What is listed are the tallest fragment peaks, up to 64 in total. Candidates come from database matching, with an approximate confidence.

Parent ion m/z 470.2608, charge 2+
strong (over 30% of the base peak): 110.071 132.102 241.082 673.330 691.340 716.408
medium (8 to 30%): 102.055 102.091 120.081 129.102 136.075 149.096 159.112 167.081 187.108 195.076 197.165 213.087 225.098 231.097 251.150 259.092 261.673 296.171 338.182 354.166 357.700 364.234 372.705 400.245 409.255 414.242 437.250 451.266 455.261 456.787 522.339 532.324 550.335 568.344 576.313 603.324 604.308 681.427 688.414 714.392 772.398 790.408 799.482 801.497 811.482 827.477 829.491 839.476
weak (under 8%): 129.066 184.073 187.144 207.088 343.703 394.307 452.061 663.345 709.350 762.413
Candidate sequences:
1) EELLHSVL, probability 99%
Modifications: none; Chemical formula: C42H70N10O14; Calculated monoisotopic mass: 938.5073 Da; Explained intensity: 39%; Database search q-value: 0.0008; Species: Homo sapiens
Peak assignments:
- y1+, 132.10
- y4+, 455.26
- y5+, 568.34
- y6+, 681.43
- b2+, 259.09
- b6+, 709.35
- y4-H2O+, 437.25
- y5-H2O+, 550.34
- b2-H2O+, 241.08
- b3-H2O+, 354.17
- b5-H2O+, 604.31
- b6-H2O+, 691.34
- b7-H2O+, 790.41
- a1+, 102.06
- a2+, 231.10
- internal LHS, 338.18
- internal LLH, 364.23
- internal LLHS, 451.27
- imm(H), 110.07

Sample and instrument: The biological material was derived from Homo sapiens. The sample: strain: LP-1; material: cell line MHC class I immunopeptides; extract: 50% acetonitrile C18 elution. Measurement was carried out with no protease digestion. Spectra were acquired by HCD fragmentation; the instrument was Q Exactive.